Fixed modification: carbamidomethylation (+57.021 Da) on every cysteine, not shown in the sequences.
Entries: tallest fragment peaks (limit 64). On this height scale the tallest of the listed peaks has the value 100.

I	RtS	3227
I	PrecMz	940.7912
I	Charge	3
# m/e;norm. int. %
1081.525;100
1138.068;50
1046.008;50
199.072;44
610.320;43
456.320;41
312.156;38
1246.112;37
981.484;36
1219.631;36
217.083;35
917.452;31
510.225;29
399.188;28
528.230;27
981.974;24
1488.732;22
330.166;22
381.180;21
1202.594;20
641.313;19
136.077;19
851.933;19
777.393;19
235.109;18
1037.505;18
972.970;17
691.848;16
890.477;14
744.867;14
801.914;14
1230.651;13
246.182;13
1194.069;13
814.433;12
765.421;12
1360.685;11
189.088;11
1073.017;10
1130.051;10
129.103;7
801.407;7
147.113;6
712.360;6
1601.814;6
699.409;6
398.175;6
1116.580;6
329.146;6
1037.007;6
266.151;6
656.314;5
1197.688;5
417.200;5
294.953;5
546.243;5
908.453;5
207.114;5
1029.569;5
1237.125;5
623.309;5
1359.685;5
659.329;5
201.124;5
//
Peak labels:
y1-H2O: 129.103
y1: 147.113
a2: 189.088
b2-H2O: 199.072
internal SL: 201.124
b2: 217.083
y2: 246.182
b3-H2O: 312.156
internal AEQ: 329.146
b3: 330.166
b4-H2O: 399.188
b4: 417.200
y4: 456.320
b5-H2O: 528.230
b5: 546.243
b6-H2O: 641.313
b6: 659.329
y6: 699.409
b7-H2O: 712.360
y13++: 744.867
y14++: 801.407
y7: 814.433
y15++: 851.933
y16-H2O++: 908.453
y16++: 917.452
y17-NH3++: 972.970
y17++: 981.484
y9: 1029.569
y18-H2O++: 1037.007
y18-NH3++: 1037.505
y18++: 1046.008
y19-NH3++: 1073.017
y19++: 1081.525
y20++: 1138.068
y21-NH3++: 1194.069
y21++: 1202.594
y11: 1230.651
y22++: 1246.112
y12: 1359.685
y13: 1488.732
y14: 1601.814
Candidate sequences: {"ESLSELAEQMTIEENSSKDNEPIVK": "99%"}
Modifications: none | Mass error: +4.8 ppm | Share of listed intensity explained: 71% | Bond coverage: 19 of 24 | Protein match: Cyclin-dependent kinase 17 (CDK17, Q00537) | Organism: Homo sapiens | Observed mass: 2819.352 Da | Stretches of unproven order: E1-S2, N15-S16, S17-K18, N20-E21, P22-I23

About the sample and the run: Origin (species): Homo sapiens. The method of fragmentation was HCD.